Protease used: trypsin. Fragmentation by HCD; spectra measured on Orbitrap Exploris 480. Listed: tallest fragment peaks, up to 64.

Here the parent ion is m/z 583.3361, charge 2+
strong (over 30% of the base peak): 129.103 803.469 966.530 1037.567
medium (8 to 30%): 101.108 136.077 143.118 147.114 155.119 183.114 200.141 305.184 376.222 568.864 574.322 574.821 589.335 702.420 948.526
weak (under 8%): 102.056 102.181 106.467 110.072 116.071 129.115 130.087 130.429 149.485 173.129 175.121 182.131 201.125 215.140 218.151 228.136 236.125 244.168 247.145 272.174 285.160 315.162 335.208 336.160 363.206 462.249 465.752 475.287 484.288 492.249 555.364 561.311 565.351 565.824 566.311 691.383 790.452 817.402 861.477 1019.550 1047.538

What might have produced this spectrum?
KAYTINVASAK (high)

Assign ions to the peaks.
147.114 y1 +K, 218.151 y2 +A, 305.184 y3 +S, 376.222 y4 +A, 475.287 y5 +V, 589.335 y6 +N, 702.420 y7 +I, 803.469 y8 +T, 966.530 y9 +Y, 1037.567 y10 +A, 200.141 b2 +KA, 363.206 b3 +Y, 691.383 b6 +TIN, 790.452 b7 +V, 861.477 b8 +A, 948.526 b9 +S, 1019.550 b10 +A, 129.103 y1-H2O, 130.087 y1-NH3, 201.125 y2-NH3, 182.131 b2-H2O, 183.114 b2-NH3, 465.752 b9-H2O++, 101.108 a1, 335.208 a3, 574.821 prec-NH3++, 215.140 TI internal, 228.136 IN internal, 285.160 NVA internal, 336.160 AYT internal, 492.249 YTIN internal, 136.077 immonium Y